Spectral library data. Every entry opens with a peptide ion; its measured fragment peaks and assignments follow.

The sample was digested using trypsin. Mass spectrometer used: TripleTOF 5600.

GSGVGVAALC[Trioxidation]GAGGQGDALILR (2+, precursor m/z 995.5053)
273.158:18.2 "a4"
283.133:17.1 "b4-H2O"
288.202:100.0 "y2"
301.152:38.7 "b4"
401.288:68.5 "y3"
429.246:26.7 "a6"
439.233:51.1 "b6-H2O"
457.239:85.9 "b6"
510.268:25.5 "b7-H2O"
514.389:21.3 "y4"
528.276:21.5 "b7"
585.411:59.2 "y5"
599.303:25.5 "b8"
694.386:44.3 "b9-H2O"
700.443:26.7 "y6"
712.400:47.9 "b9"
755.434:21.3
757.428:21.3
757.464:55.8 "y7"
845.444:21.4 "y18²⁺"
863.381:21.5 "b10"
885.533:22.4 "y8"
942.539:60.1 "y9"
986.506:40.6 "prec-H2O²⁺"
991.474:34.5 "b12"
999.540:56.2 "y10"
999.578:47.2
1000.564:43.0
1070.604:63.8 "y11"
1127.624:68.9 "y12"
1128.595:34.0
1128.652:29.8
1278.570:42.6
1278.625:72.4 "y13"
1462.738:42.6 "y15"
1533.719:25.5
1533.756:48.0 "y16"
1533.793:77.9
1533.839:25.5
1589.715:21.4 "b19"
Probability correct: 0.90

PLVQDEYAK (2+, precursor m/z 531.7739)
112.075:6.5
129.066:4.9
157.097:6.7
169.098:6.1
175.114:6.1
183.150:10.1 "a2"
209.093:4.9
211.141:11.5 "b2"
221.096:10.7
249.091:15.1
282.182:5.3
310.216:4.2 "b3"
330.143:5.7
343.162:3.8
347.171:7.3
381.217:8.4 "y3"
446.237:5.0
447.063:4.9
510.263:4.1 "y4"
545.314:4.0
625.289:5.7 "y5"
646.352:10.0
646.368:7.7
701.413:4.5
717.384:13.5
736.331:4.5 "y6-NH3"
753.346:8.0 "y6"
771.401:7.7
814.428:43.2
814.437:12.7
814.458:44.3
852.375:4.2
852.399:10.7 "y7"
852.424:20.6
925.484:6.0
965.497:10.5 "y8"
980.518:7.4
1044.519:28.8
1062.418:3.9
1062.540:100.0 "prec"
Probability correct: 0.99